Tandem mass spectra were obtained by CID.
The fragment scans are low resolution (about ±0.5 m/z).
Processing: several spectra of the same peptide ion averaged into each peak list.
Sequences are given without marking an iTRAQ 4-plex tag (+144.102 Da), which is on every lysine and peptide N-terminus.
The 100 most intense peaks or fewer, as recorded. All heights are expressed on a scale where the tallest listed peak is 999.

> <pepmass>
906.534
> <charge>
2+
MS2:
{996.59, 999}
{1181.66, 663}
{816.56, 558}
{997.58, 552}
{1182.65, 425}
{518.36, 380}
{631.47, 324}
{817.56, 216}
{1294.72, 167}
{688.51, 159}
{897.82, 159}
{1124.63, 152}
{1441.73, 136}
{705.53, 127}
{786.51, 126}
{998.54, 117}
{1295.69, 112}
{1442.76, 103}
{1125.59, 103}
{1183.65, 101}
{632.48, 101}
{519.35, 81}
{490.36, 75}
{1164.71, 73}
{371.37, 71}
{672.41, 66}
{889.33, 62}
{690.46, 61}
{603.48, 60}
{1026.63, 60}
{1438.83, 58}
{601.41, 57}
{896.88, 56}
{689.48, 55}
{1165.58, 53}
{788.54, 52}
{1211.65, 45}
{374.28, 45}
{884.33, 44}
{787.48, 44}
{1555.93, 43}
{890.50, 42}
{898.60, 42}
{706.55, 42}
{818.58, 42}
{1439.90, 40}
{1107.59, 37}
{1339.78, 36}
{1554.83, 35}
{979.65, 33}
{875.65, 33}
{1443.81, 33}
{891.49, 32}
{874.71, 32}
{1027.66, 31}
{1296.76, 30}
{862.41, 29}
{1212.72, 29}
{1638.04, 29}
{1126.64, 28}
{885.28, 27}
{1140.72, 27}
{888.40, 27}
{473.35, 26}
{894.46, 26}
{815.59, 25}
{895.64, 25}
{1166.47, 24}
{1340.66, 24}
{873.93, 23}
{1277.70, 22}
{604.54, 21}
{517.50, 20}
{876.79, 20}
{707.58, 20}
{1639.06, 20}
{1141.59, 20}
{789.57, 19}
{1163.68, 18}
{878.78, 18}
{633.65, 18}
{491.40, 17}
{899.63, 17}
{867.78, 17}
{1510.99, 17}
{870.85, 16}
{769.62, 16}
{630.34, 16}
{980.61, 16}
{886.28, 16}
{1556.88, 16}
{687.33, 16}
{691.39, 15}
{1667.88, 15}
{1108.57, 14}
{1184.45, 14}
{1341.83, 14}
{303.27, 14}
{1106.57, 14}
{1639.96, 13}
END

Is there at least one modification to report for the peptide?
No, there is none to report.

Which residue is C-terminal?
Arginine (R)

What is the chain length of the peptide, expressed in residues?
The peptide has 15 residues.

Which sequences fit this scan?
IIFIGQPINAQVAQR, probability 0.99

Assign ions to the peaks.
371.37 b2+ | 374.28 y3+ | 473.35 y4+ | 490.36 a3+ | 518.36 b3+ | 519.35 b3+ isotope | 601.41 y5+ | 603.48 a4+ | 631.47 b4+ | 632.48 b4+ isotope | 672.41 y6+ | 688.51 b5+ | 689.48 b5+ isotope | 786.51 y7+ | 787.48 y7+ isotope | 788.54 a6+ | 816.56 b6+ | 817.56 b6+ isotope | 897.82 precursor-H2O++ | 979.65 y9-NH3+ | 980.61 y9-NH3+ isotope | 996.59 y9+ | 997.58 y9+ isotope | 1026.63 b8+ | 1027.66 b8+ isotope | 1107.59 y10-NH3+ | 1108.57 y10-NH3+ isotope | 1124.63 y10+ | 1125.59 y10+ isotope | 1140.72 b9+ | 1141.59 b9+ isotope | 1164.71 y11-NH3+ | 1165.58 y11-NH3+ isotope | 1181.66 y11+ | 1182.65 y11+ isotope | 1211.65 b10+ | 1212.72 b10+ isotope | 1277.70 y12-NH3+ | 1294.72 y12+ | 1295.69 y12+ isotope | 1339.78 b11+ | 1340.66 b11+ isotope | 1438.83 b12+ | 1439.90 b12+ isotope | 1441.73 y13+ | 1442.76 y13+ isotope | 1554.83 y14+ | 1555.93 y14+ isotope | 1638.04 b14+ | 1639.06 b14+ isotope

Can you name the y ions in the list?
y3, y4, y5, y6, y7, y9, y10, y11, y12, y13 and y14.